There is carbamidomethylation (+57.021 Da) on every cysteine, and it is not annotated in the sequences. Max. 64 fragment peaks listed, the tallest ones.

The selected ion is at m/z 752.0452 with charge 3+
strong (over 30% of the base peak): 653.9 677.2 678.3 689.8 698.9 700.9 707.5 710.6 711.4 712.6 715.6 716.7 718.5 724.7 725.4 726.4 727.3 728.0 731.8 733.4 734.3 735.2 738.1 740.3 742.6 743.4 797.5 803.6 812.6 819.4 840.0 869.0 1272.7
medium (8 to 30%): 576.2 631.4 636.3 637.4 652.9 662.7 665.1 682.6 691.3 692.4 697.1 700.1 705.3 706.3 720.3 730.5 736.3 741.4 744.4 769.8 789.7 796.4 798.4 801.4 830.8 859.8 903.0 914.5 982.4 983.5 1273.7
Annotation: y5 (576.2), b6 (631.4), y12²⁺ (662.7), y6 (677.2), b13²⁺ (718.5), b15²⁺ (789.7), b8 or y8-H2O (801.4), y15²⁺ (812.6), y8 (819.4), b16²⁺ (840.0), y16²⁺ (869.0), y9 (982.4), y9 M+1 (983.5), b12 (1272.7), b12 M+1 (1273.7)
Match: GLFSLILGEENVYAATDDAQK - highly likely
Modifications: none | Chemical formula: C100H156N24O35 | Calculated mass: 2253.1165 Da | Cleavages seen: 7 of 20 | Measured neutral mass: 2253.114 Da | Residues whose order the peaks leave open: G1-L5, L7-E9, E10-V12, D17-K21

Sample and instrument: The proteins had been digested by trypsin. Precursor fragmentation: CID. Fragment m/z values are accurate only to about 0.5.